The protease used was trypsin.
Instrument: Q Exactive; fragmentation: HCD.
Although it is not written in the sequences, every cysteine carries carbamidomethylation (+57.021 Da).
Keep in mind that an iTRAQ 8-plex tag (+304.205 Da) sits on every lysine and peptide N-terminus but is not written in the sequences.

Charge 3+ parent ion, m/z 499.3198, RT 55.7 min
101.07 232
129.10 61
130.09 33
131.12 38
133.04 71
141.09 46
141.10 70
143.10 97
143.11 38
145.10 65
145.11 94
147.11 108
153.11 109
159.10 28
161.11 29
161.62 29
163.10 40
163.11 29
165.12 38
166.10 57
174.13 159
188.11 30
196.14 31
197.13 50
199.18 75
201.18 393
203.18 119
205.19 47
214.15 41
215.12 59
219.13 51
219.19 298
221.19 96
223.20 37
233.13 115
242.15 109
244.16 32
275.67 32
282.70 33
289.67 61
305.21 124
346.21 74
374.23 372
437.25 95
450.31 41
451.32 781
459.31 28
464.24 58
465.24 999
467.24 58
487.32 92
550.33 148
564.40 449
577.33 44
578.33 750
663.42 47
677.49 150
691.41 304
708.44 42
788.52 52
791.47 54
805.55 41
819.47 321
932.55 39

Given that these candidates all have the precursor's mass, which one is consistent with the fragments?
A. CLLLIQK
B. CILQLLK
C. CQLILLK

Which one? B, CILQLLK.

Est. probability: 0.99
Peak annotations: 451.32 (y1+), 564.40 (y2+), 282.70 (y2++), 677.49 (y3+), 805.55 (y4+), 465.24 (b1+), 578.33 (b2+), 691.41 (b3+), 819.47 (b4+), 932.55 (b5+), 788.52 (y4-NH3+), 437.25 (a1+), 550.33 (a2+), 663.42 (a3+), 791.47 (a4+), 214.15 (internal-LQ-CO), 242.15 (internal-LQ), 101.07 (imm. Q), 133.04 (imm. C(cam)), 305.21 (whole tag)